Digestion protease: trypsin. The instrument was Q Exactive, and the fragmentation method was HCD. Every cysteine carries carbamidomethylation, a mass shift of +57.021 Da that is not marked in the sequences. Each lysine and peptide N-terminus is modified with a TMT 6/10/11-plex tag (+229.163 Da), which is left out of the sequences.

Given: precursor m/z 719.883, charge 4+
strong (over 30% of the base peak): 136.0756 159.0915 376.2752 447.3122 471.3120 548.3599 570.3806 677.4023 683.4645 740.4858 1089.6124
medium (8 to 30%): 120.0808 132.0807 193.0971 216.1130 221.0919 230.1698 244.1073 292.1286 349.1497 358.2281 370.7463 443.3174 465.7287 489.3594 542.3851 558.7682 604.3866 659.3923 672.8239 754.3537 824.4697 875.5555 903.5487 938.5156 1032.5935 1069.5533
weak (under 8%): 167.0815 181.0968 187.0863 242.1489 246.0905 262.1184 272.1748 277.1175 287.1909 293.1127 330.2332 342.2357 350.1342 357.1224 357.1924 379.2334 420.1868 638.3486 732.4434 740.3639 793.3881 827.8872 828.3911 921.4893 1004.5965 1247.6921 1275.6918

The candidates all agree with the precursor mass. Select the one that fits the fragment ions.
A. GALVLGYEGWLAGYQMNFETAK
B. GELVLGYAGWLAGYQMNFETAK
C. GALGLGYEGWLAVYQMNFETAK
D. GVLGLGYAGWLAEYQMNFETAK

Choice A (GALVLGYEGWLAGYQMNFETAK).

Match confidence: 99%
Explained peaks:
120.0808 immonium F
136.0756 immonium Y
159.0915 immonium W
193.0971 int(GY-CO)
216.1130 int(GW-CO)
221.0919 int(GY)
230.1698 cleaved tag
242.1489 int(LAG)
244.1073 int(GW)
246.0905 int(MN)
262.1184 int(NF)
277.1175 int(FE)
287.1909 b1
292.1286 int(YQ)
293.1127 int(YE)
330.2332 a2
349.1497 int(GYQ)
350.1342 int(GYE)
357.1924 int(GWL)
358.2281 b2
376.2752 y1
420.1868 int(AGYQ)
443.3174 a3
447.3122 y2
471.3120 b3
542.3851 a4
548.3599 y3
570.3806 b4
659.3923 y4-H2O
677.4023 y4
683.4645 b5
740.4858 b6
824.4697 y5
875.5555 a7
903.5487 b7
921.4893 y6-NH3
938.5156 y6
1004.5965 a8
1032.5935 b8
1069.5533 y7
1089.6124 b9
1247.6921 a10
1275.6918 b10